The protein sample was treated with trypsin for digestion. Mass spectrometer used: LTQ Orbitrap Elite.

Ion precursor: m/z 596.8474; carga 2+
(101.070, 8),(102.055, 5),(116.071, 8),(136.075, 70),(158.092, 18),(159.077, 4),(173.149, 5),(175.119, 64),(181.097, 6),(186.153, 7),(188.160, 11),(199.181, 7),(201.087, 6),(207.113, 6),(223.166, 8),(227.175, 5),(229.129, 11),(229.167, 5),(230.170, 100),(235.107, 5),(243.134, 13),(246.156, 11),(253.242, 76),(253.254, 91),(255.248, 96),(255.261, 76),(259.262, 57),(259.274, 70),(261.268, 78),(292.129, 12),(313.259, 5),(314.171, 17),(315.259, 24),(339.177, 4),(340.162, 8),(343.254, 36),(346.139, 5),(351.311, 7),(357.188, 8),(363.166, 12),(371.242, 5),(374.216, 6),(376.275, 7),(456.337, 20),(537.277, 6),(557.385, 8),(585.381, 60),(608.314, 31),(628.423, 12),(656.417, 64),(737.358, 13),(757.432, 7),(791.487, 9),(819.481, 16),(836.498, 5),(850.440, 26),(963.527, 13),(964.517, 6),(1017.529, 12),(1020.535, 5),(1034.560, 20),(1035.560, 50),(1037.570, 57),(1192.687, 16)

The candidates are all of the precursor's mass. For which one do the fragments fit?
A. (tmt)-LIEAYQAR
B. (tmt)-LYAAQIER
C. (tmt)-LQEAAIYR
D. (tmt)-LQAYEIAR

Answer: A
b and y ions matched in the spectrum: 12 for A, 3 for B, 3 for C and 4 for D.

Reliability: 99%
Peak annotations: [(101.070, "immonium Q"), (102.055, "immonium E"), (136.075, "immonium Y"), (158.092, "y1-NH3"), (175.119, "y1"), (229.129, "y2-NH3"), (230.170, "intact tag"), (246.156, "y2"), (314.171, "internal IEA"), (315.259, "a1"), (343.254, "b1"), (357.188, "y3-NH3"), (363.166, "internal AYQ"), (374.216, "y3"), (456.337, "b2"), (537.277, "y4"), (557.385, "a3"), (585.381, "b3"), (608.314, "y5"), (628.423, "a4"), (656.417, "b4"), (737.358, "y6"), (791.487, "a5"), (819.481, "b5"), (850.440, "y7"), (1192.687, "p")]